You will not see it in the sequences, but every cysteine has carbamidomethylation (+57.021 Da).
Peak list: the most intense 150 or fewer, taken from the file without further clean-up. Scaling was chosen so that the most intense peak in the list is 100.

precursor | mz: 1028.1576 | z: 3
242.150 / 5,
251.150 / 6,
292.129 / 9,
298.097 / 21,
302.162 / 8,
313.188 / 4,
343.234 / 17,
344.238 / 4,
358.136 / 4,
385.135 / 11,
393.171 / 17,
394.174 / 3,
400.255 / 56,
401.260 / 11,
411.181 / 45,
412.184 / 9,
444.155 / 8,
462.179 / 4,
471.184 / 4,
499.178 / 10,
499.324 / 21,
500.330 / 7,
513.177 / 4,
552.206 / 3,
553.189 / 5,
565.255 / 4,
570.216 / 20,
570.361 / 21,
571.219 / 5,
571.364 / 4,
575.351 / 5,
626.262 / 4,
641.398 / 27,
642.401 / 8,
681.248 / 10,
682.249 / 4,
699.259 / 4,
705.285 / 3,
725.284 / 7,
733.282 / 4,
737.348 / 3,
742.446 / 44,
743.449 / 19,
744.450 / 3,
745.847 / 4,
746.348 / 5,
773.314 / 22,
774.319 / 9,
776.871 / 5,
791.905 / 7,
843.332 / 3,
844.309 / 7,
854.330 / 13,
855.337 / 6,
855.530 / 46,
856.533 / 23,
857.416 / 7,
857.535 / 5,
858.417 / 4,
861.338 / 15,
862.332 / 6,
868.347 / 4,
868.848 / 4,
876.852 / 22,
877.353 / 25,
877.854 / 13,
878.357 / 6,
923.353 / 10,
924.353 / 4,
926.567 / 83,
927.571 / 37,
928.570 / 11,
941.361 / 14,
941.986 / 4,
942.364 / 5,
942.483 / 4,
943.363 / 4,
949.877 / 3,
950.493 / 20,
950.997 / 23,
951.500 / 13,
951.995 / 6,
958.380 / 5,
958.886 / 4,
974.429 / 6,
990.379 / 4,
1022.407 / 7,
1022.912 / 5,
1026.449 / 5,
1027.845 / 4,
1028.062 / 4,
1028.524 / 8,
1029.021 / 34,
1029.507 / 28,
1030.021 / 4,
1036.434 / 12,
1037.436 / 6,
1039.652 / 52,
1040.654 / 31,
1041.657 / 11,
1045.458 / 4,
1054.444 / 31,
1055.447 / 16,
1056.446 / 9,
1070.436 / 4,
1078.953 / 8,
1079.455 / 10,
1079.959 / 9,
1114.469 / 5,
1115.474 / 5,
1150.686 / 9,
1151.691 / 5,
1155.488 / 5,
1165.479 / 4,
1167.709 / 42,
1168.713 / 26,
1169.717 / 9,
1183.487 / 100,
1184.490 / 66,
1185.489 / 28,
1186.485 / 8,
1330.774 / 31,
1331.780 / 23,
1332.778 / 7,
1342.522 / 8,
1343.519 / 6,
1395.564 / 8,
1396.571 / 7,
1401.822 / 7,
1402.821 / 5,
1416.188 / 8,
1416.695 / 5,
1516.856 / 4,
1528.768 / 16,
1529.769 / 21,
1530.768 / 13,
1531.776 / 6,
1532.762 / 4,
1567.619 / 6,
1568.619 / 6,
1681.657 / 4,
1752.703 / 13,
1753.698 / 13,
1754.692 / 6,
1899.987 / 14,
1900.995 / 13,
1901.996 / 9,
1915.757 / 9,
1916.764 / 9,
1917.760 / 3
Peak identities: y3 +PVK 343.234, y4 +G 400.255, y5 +V 499.324, y6 +A 570.361, y7 +A 641.398, y8 +T 742.446, y9 +L 855.530, y10 +A 926.567, y11 +L 1039.652, y12 +Q 1167.709, y13 +Y 1330.774, y14 +A 1401.822, y19 1899.987, y19++ 950.493, b2 +HC 298.097, b3 +I 411.181, b5 +PG 565.255, b6 +C 725.284, b7 +E 854.330, b8 +S 941.361, b8++ 471.184, b9 +I 1054.444, b10 +E 1183.487, b12 +PD 1395.564, b14 +GD 1567.619, b15 +N 1681.657, b16 +A 1752.703, b16++ 876.852, b17 +Y 1915.757, b17++ 958.380, b18++ +Q 1022.407, b19++ +L 1078.953, b20++ +A 1114.469, y12-NH3 1150.686, y12-H2O++ 575.351, y19-NH3++ 941.986, b3-H2O 393.171, b8-H2O 923.353, b8-H2O++ 462.179, b9-H2O 1036.434, b10-H2O 1165.479, b17-NH3++ 949.877, b19-NH3++ 1070.436, a9 1026.449, a10 1155.488, internal QL 242.150, internal YQ 292.129, internal QLA 313.188, internal GDNA 358.136, internal PDGD 385.135, internal PGCE 444.155, internal PDGDN 499.178, internal PDGDNA 570.216, y3 M+1 344.238, b3-H2O M+1 394.174, y4 M+1 401.260, b3 M+1 412.184, y5 M+1 500.330, internal PDGDNA M+1 571.219, y6 M+1 571.364, y7 M+1 642.401, y8 M+1 743.449, y8 M+2 744.450, b7 M+1 855.337, y9 M+1 856.533, y9 M+2 857.535, b16++ M+1 877.353, b16++ M+2 877.854, b16++ M+3 878.357, b8-H2O M+1 924.353, y10 M+1 927.571, y10 M+2 928.570, b8 M+1 942.364, y19-NH3++ M+1 942.483, b8 M+2 943.363, y19++ M+1 950.997, y19++ M+2 951.500, y19++ M+3 951.995, b17++ M+1 958.886, b18++ M+1 1022.912, b9-H2O M+1 1037.436, y11 M+1 1040.654, y11 M+2 1041.657, b9 M+1 1055.447, b9 M+2 1056.446, b19++ M+1 1079.455, b19++ M+2 1079.959, y12-NH3 M+1 1151.691, y12 M+1 1168.713, y12 M+2 1169.717, b10 M+1 1184.490, b10 M+2 1185.489, b10 M+3 1186.485, y13 M+1 1331.780, y13 M+2 1332.778, b12 M+1 1396.571, y14 M+1 1402.821, b14 M+1 1568.619, b16 M+1 1753.698, b16 M+2 1754.692, y19 M+1 1900.995, y19 M+2 1901.996, b17 M+1 1916.764, b17 M+2 1917.760
Call: HCIPGCESIEPDGDNAYQLALTAAVGPVK (99%)
Chemical formula: C132H208N36O45S2; Calculated monoisotopic mass: 3081.4536 Da; Precursor mass error: -0.8 ppm; Intensity explained: 82%; Backbone bonds with an ion: 22 of 28; Species: Cupriavidus necator; Order not shown by the fragments: H1-C2, P4-G5, P11-D12, G13-D14, P27-K29

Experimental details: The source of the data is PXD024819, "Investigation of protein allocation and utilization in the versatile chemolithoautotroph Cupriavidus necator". The analysed material came from Cupriavidus necator H16. Recorded for this sample: strain: H16 (DSM 428); genome: GCA_000009285.2; material: whole cells; setting: chemostat steady state; medium: minimal medium, ammonium limitation (fructose carbon source); dilution rate: 0.25 per hour. The peptides come from proteins digested with trypsin. Spectra were acquired by HCD fragmentation; the instrument was Q Exactive HF.